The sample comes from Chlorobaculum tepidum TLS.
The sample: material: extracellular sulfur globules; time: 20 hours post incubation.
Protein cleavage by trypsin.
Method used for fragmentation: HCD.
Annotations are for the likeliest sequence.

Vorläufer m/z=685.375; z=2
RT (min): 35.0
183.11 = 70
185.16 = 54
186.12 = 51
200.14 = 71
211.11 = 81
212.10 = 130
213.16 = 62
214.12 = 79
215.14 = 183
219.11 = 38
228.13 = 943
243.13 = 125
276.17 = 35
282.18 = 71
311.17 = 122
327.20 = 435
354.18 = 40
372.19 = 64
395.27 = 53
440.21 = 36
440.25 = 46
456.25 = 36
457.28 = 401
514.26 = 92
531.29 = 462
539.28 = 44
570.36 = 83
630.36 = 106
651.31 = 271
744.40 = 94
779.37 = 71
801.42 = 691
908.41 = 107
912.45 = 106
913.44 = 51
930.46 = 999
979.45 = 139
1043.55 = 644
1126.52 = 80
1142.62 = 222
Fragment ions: 185.16 [int(VI-CO)], 186.12 [int(NV-CO)], 200.14 [a2], 211.11 [b2-NH3], 213.16 [int(VI)], 214.12 [int(NV)], 215.14 [int(IE-CO)], 228.13 [b2], 243.13 [int(IE)], 276.17 [y2], 311.17 [int(NVP)], 327.20 [b3], 456.25 [int(NVIE)], 514.26 [y5-NH3], 531.29 [y5], 630.36 [y6], 744.40 [y7], 801.42 [y8], 912.45 [y9-H2O], 913.44 [y9-NH3], 930.46 [y9], 1043.55 [y10], 1142.62 [y11]
Matches:
* LNVIEGNVPSATR: 0.99
Calculated mass: 1368.7361 Da; Bond coverage: 8 of 12; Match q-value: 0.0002; Source protein: Peptide ABC transporter, ATP-binding protein (CT0655, Q8KEN2); Location: 269-281; Species: Chlorobaculum tepidum